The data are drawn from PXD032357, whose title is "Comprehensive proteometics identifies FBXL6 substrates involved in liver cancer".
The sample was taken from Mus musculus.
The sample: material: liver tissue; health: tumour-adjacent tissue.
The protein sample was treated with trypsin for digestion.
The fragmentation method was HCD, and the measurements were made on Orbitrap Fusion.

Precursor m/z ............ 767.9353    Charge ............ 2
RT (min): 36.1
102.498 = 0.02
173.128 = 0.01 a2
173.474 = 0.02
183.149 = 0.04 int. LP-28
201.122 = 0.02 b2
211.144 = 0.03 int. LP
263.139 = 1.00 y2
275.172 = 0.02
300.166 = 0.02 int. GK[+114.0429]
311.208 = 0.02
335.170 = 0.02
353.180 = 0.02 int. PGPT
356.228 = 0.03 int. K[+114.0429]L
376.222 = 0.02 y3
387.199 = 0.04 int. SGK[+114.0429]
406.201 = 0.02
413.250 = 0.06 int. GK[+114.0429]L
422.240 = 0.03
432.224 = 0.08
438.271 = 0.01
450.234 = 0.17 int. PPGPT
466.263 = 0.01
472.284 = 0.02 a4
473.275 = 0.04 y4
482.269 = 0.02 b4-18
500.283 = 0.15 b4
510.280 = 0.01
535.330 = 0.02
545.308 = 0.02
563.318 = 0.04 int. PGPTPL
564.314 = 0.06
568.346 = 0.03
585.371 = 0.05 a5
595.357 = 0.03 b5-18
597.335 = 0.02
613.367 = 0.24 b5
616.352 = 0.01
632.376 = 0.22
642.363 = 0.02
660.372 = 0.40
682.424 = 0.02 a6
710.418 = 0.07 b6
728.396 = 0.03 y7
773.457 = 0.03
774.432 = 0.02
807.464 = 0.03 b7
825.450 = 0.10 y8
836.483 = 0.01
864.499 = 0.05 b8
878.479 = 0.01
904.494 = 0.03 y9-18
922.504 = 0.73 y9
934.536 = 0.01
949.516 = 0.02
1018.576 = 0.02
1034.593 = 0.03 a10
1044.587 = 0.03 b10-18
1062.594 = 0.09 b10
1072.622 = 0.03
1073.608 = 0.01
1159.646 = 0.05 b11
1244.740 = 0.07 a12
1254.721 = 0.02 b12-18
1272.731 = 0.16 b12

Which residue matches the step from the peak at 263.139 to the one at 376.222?
The distance between the peaks is 113.083, which fits the residue mass of leucine or isoleucine (L/I), 113.084.

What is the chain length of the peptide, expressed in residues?
Residues: 14.

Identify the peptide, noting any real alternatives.
LSGK[+114.0429]LPPGPTPLPF - 0.99

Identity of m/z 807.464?
The peak at m/z 807.464 is assigned to b7, which represents the first 7 residues (LSGKLPP), charge 1+.

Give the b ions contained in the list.
b2, b4, b5, b6, b7, b8, b10, b11 and b12.